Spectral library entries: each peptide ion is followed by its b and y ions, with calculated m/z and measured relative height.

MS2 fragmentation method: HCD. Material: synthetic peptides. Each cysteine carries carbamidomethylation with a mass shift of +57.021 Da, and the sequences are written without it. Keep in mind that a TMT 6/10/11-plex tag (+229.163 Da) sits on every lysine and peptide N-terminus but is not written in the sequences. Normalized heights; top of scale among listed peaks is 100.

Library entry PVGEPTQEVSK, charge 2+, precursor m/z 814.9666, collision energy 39
327.223;7 (b1)
376.276;40 (y1)
426.291;54 (b2)
463.308;63 (y2)
483.313;39 (b3)
562.376;35 (y3)
612.355;100 (b4)
691.419;18 (y4)
709.408;7 (b5)
810.456;7 (b6)
819.477;9 (y5)
920.525;5 (y6)
938.514;9 (b7)
1017.578;49 (y7)
1067.557;16 (b8)
1146.620;2 (y8)
1166.625;5 (b9)
1203.642;14 (y9)
1253.657;2 (b10)
1302.710;4 (y10)

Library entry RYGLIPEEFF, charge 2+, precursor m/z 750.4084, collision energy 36
166.086;42 (y1)
313.155;30 (y2)
386.271;17 (b1)
416.766;24 (b5(2+))
465.292;25 (b6(2+))
529.813;80 (b7(2+))
549.335;4 (b2)
594.335;100 (b8(2+))
606.356;6 (b3)
667.869;17 (b9(2+))
668.293;15 (y5)
719.440;74 (b4)
832.524;93 (b5)
1058.620;43 (b7)
1187.662;47 (b8)

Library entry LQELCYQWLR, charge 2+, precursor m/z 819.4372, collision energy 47
175.119;100 (y1)
288.203;16 (y2)
343.254;63 (b1)
383.206;2 (y5(2+))
471.313;42 (b2)
474.282;10 (y3)
600.355;64 (b3)
602.341;4 (y4)
713.440;29 (b4)
765.404;5 (y5)
873.470;21 (b5)
925.435;3 (y6)
1036.533;4 (b6)
1038.519;5 (y7)
1164.592;2 (b7)
1167.562;2 (y8)

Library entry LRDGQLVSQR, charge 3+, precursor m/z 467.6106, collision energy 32
175.119;37 (y1)
303.178;3 (y2)
307.695;100 (b3(2+))
336.206;8 (b4(2+))
390.210;33 (y3)
400.235;23 (b5(2+))
456.777;29 (b6(2+))
489.278;41 (y4)
506.311;25 (b7(2+))
549.827;13 (b8(2+))
602.362;26 (y5)
613.856;15 (b9(2+))
671.404;9 (b4)
730.421;5 (y6)
787.442;60 (y7)
799.462;11 (b5)
902.469;4 (y8)
912.546;8 (b6)

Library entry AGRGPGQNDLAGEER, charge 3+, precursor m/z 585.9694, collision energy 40
175.119;69 (y1)
257.669;14 (b3(2+))
286.179;3 (b4(2+))
301.207;7 (b1)
304.162;72 (y2)
358.229;6 (b2)
363.216;6 (b6(2+))
427.246;5 (b7(2+))
433.204;2 (y3)
484.267;7 (b8(2+))
490.226;18 (y4)
514.330;3 (b3)
516.241;1 (y9(2+))
541.781;100 (b9(2+))
561.263;30 (y5)
593.278;1 (y11(2+))
598.323;20 (b10(2+))
633.841;15 (b11(2+))
662.352;19 (b12(2+))
674.347;40 (y6)
725.426;2 (b6)
726.873;16 (b13(2+))
789.374;10 (y7)
791.395;11 (b14(2+))
903.417;10 (y8)
1031.475;2 (y9)
1082.554;4 (b9)
1088.497;4 (y10)
1185.549;4 (y11)
1242.571;5 (y12)

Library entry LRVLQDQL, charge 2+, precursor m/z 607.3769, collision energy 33
132.102;1 (y1)
260.160;2 (y2)
356.258;2 (b4(2+))
375.187;1 (y3)
420.287;4 (b5(2+))
477.800;100 (b6(2+))
499.355;1 (b2)
541.830;24 (b7(2+))
711.508;1 (b4)
839.566;2 (b5)
954.593;2 (b6)

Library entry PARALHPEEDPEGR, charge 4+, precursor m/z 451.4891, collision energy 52
175.119;44 (y1)
181.095;1 (y3(2+))
229.622;5 (y4(2+))
232.140;90 (y2)
277.684;94 (b3(2+))
313.203;27 (b4(2+))
327.223;2 (b1)
361.183;24 (y3)
369.745;18 (b5(2+))
398.260;25 (b2)
438.274;20 (b6(2+))
458.236;100 (y4)
554.361;15 (b3)
573.263;2 (y5)
625.398;6 (b4)
738.482;12 (b5)
831.348;2 (y7)
875.541;1 (b6)

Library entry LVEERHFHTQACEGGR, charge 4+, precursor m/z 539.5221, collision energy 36
175.119;16 (y1)
232.140;3 (y2)
289.162;41 (y3)
289.621;7 (y5(2+))
325.140;1 (y6(2+))
331.861;1 (b6(3+))
343.254;11 (b1)
418.204;35 (y4)
426.570;14 (b8(3+))
428.758;14 (b5(2+))
439.693;2 (y8(2+))
442.323;11 (b2)
460.252;19 (b9(3+))
485.893;1 (y12(3+))
497.288;36 (b6(2+))
502.939;19 (b10(3+))
508.222;3 (y9(2+))
526.618;9 (b11(3+))
528.908;8 (y13(3+))
570.822;51 (b7(2+))
578.235;62 (y5)
604.945;2 (y15(3+))
639.351;55 (b8(2+))
649.272;100 (y6)
650.286;29 (y11(2+))
660.990;4 (b15(3+))
689.875;13 (b9(2+))
700.408;8 (b4)
753.904;12 (b10(2+))
777.331;29 (y7)
789.423;5 (b11(2+))
856.509;5 (b5)
878.378;19 (y8)
906.913;4 (y15(2+))
993.568;2 (b6)
1140.636;2 (b7)